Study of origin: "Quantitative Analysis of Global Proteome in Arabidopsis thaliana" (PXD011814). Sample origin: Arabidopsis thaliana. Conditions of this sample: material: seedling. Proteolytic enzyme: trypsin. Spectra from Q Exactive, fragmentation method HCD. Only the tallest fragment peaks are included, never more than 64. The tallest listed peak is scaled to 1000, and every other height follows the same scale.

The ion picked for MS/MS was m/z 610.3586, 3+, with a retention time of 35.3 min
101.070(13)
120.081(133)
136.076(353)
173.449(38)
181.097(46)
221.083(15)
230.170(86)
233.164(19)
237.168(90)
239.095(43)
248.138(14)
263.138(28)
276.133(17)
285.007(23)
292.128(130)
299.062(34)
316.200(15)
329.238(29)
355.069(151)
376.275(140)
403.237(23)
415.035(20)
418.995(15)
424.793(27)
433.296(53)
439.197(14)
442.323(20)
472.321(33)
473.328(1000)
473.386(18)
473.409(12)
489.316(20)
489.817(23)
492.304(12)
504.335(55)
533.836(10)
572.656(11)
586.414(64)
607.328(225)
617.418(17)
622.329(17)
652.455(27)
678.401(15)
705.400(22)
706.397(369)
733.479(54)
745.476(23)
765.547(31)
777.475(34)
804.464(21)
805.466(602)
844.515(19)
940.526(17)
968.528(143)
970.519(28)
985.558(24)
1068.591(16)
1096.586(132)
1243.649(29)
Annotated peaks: y1 376.275 | y2 473.328 | y2 2+ 237.168 | y3 586.414 | y4 733.479 | b1 329.238 | b2 492.304 | b3 607.328 | b4 706.397 | b5 805.466 | b6 968.528 | b7 1096.586 | b8 1243.649 | y5-NH3 844.515 | a4 678.401 | a5 777.475 | a7 1068.591 | int(QF-CO) 248.138 | int(VY) 263.138 | int(QF) 276.133 | int(YQ) 292.128 | int(YQF) 439.197 | imm(Q) 101.070 | imm(F) 120.081 | imm(Y) 136.076 | whole tag 230.170
Top hit: (+229.16)-VYDVVYQFIPK(+229.16) [near certain, 99%]
Modified residues: a TMT 6/10/11-plex tag on the N-terminus and a TMT 6/10/11-plex tag on K11
Molecular formula: C84[13C]8H139N15[15N]2O21
Mass error: -0.0 ppm
Share of listed intensity explained: 80%
Bond coverage: 10 of 10
Order not shown by the fragments: none